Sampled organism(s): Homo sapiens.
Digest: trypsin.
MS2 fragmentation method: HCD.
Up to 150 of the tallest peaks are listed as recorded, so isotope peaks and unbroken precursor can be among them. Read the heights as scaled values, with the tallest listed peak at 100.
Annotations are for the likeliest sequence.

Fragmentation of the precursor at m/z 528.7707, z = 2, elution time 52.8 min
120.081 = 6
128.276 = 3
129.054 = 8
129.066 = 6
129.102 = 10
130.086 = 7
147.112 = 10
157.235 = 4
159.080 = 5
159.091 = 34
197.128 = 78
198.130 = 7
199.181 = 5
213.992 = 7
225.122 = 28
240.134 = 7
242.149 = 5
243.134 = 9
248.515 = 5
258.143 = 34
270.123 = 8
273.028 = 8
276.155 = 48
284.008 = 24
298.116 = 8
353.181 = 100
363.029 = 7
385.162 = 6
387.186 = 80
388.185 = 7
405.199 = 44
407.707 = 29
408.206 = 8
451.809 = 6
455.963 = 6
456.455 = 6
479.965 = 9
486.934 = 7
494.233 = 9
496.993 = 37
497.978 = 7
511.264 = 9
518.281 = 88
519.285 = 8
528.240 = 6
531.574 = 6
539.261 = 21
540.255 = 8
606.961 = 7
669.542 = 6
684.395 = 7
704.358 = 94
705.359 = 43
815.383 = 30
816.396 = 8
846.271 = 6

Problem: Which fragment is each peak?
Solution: y1 +K 147.112; y2 +E 276.155; y3 +E 405.199; y4 +L 518.281; y5 +W 704.358; b2 +(pyro)-QI 225.122; b3 +Q 353.181; b4 +W 539.261; y1-H2O 129.102; y1-NH3 130.086; y2-H2O 258.143; y3-H2O 387.186; y6-NH3 815.383; y6-H2O++ 407.707; a2 197.128; a4 511.264; int. IQ 242.149; int. LE 243.134; imm W 159.091; a2 isotope 198.130; y3-H2O isotope 388.185; y6-H2O++ isotope 408.206; y4 isotope 519.285; y5 isotope 705.359

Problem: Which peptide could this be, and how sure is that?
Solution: (pyro)-QIQWLEEK
Chance of being right: 0.99

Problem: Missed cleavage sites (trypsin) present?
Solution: No.

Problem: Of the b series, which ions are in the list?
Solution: b2, b3 and b4.